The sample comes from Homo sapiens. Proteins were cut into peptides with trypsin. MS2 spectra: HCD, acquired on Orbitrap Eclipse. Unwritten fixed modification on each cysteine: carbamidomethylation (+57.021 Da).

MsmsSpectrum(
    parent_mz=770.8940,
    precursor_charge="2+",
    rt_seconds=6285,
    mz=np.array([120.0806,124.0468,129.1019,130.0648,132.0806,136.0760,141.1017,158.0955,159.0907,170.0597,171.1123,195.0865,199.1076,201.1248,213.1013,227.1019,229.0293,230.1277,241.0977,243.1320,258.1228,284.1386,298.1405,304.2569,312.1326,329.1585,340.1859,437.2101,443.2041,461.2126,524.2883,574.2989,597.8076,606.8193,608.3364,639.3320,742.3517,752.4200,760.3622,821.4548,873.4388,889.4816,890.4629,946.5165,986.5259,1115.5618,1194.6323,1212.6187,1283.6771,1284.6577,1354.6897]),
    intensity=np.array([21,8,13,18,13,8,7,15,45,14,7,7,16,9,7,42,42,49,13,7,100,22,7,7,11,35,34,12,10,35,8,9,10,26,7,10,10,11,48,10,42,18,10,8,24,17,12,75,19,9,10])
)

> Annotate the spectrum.
461.2126 [y4]; 574.2989 [y5 +L]; 760.3622 [y7 +GE]; 873.4388 [y8 +L]; 986.5259 [y9 +L]; 1115.5618 [y10 +E]; 1212.6187 [y11 +P]; 606.8193 [y11^2]; 1283.6771 [y12 +A]; 1354.6897 [y13 +A]; 258.1228 [b2 +WA]; 329.1585 [b3 +A]; 443.2041 [y4-H2O]; 742.3517 [y7-H2O]; 1194.6323 [y11-H2O]; 597.8076 [y11-H2O^2]; 230.1277 [a2]; 171.1123 [internal LG]; 195.0865 [internal HG]; 199.1076 [internal PE-CO]; 227.1019 [internal PE]; 243.1320 [internal EL]; 298.1405 [internal APE]; 340.1859 [internal PEL]; 437.2101 [internal GELH]; 639.3320 [internal PELLGE]; 120.0806 [immonium F]; 159.0907 [immonium W]

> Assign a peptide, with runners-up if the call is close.
WAAPELLGELHGTF
Reliability: 0.99

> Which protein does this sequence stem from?
Serine/threonine-protein kinase LMTK3 (LMTK3, Q96Q04), residues 309 to 322.